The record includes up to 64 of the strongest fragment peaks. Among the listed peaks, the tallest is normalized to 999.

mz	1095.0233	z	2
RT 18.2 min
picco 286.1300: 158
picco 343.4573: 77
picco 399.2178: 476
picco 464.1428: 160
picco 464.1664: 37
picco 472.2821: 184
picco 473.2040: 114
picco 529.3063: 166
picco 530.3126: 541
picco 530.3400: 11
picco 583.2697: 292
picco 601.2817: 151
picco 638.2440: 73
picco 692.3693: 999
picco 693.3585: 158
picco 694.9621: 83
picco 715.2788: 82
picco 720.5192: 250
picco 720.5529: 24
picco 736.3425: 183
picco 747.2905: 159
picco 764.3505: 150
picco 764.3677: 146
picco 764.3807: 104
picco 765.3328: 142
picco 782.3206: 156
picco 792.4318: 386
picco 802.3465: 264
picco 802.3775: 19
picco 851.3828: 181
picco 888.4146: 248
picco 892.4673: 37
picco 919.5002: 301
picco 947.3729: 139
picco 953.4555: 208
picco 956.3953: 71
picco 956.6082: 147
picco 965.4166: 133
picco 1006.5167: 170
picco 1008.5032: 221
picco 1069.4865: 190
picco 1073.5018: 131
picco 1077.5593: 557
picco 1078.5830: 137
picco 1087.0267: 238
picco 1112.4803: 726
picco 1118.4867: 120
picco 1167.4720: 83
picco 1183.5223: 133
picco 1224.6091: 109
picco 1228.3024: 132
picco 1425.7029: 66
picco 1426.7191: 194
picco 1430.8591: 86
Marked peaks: y4 at 472.28, y5 at 529.31, y6 at 692.37, y8 at 919.50, y9 at 1006.52, y10 at 1077.56, y11 at 1224.61, y13 at 1425.70, b3 at 399.22, b5 at 601.28, b6 at 764.35, b7 at 851.38, b8 at 965.42, b9 at 1112.48, b10 at 1183.52, b5-H2O at 583.27, a6 at 736.34
Matches: {"(+57.02)-DIISDYSNFASQVYGPLSR": 0.75, "something else": 0.25}
Measured neutral mass: 2188.032 Da

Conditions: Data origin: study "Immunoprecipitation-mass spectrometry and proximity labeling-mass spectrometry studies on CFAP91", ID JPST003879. The sample under study is from Mus musculus. The study asks which proteins interact with or lie close to the radial spoke 3 protein CFAP91 in mouse testis and sperm. Testis lysates from wild-type mice and from Cfap91 knockout mice rescued with a CFAP91-BioID2-3xFLAG transgene were immunoprecipitated with anti-FLAG. Sperm from the same genotypes were biotin-labelled and streptavidin pull-downs were analysed by LC-MS/MS. The sample: method: nanoLC-MS/MS, timsTOF Pro. Digestion enzyme: trypsin.